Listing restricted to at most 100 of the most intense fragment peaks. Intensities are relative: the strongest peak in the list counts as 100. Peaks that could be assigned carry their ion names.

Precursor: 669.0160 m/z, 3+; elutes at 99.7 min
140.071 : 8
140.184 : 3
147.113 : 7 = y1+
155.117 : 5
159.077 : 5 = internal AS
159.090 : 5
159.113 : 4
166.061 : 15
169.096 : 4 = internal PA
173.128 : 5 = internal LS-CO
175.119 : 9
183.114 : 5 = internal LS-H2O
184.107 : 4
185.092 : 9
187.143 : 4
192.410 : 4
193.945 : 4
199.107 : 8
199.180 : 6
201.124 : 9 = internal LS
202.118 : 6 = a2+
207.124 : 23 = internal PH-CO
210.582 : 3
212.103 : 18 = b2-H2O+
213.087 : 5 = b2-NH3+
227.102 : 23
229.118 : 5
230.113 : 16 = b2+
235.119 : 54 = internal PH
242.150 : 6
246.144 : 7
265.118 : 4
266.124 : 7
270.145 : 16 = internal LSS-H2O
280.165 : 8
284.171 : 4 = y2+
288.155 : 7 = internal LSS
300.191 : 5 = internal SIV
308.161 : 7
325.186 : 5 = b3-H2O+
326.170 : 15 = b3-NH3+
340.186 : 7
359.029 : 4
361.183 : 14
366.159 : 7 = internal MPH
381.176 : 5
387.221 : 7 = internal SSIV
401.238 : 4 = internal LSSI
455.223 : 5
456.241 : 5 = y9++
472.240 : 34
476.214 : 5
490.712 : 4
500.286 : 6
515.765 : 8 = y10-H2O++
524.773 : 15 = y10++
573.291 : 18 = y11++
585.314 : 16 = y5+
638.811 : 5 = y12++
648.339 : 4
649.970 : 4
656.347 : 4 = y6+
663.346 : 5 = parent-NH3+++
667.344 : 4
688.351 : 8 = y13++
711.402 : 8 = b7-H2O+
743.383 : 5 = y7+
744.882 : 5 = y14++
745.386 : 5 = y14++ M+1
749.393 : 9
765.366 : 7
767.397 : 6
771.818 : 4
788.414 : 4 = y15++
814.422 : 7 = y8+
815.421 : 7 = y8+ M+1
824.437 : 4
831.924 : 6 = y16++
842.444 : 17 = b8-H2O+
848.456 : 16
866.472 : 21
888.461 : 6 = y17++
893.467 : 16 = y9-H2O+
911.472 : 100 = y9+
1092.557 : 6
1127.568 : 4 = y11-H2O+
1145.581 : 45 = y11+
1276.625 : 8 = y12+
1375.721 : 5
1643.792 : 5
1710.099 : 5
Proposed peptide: QTLSSIVMPHPASAPFGHK
Estimated probability: 99%
Modified residues: none
Chemical formula: C90H141N25O25S
Theoretical neutral mass: 2004.0251 Da
Matched intensity: 62%
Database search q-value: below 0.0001
From protein: Mediator of RNA polymerase II transcription subunit 17 (Med17, Q8VCD5)
Species: Mus musculus
Neutral mass: 2004.026 Da
Residues whose order the peaks leave open: Q1-T2, P15-G17

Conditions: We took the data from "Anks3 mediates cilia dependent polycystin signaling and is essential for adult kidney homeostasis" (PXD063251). Sample: Mus musculus. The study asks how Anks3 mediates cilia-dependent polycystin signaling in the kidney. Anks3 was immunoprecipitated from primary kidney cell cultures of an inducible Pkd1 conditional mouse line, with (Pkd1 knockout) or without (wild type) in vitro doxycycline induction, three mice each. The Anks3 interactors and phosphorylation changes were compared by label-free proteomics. Recorded for this sample: strain: Pkd1 flox/flox; Pax8rtTA; TetOCre; material: primary kidney cell culture; extract: anti-Anks3 immunoprecipitate, 75 kDa gel band. Digestion was done with trypsin. The instrument used was Q Exactive Plus.